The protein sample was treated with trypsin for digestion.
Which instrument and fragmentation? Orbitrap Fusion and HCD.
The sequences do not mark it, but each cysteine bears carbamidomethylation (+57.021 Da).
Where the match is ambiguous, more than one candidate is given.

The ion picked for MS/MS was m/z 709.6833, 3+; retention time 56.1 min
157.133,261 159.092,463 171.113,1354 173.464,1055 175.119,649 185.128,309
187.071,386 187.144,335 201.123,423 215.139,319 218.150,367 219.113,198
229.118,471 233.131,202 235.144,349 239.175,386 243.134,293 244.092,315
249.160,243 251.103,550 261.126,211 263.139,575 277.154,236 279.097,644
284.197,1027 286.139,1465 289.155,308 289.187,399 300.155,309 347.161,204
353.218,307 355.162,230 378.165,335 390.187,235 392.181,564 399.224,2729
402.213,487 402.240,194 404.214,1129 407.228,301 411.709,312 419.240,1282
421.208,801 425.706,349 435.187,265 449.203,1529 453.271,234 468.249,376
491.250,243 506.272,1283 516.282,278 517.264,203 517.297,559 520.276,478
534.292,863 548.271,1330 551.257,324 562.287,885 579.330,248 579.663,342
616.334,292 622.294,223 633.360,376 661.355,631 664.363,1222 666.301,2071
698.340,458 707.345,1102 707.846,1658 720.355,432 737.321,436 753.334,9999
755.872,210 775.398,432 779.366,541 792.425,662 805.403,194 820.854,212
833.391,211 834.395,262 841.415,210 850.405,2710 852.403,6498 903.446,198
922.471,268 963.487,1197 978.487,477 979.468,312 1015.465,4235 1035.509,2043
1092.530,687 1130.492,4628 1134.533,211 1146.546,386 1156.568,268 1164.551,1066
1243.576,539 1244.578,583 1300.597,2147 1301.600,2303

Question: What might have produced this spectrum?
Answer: LGEHNIDALEGGEQFIDAAK (secure)

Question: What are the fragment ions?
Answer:
218.150	y2
289.187	y3
404.214	y4
517.297	y5
664.363	y6
792.425	y7
978.487	y9
1035.509	y10
1164.551	y11
171.113	b2
300.155	b3
219.113	b4^2
551.257	b5
779.366	b7
390.187	b7^2
850.405	b8
425.706	b8^2
963.487	b9
1092.530	b10
201.123	y2-NH3
775.398	y7-NH3
1146.546	y11-H2O
244.092	internal EGG

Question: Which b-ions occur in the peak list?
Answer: b2, b3, b4, b5, b7, b8, b9 and b10.

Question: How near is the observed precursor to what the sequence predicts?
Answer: Theoretical m/z 709.6833; mass error 0.0 ppm.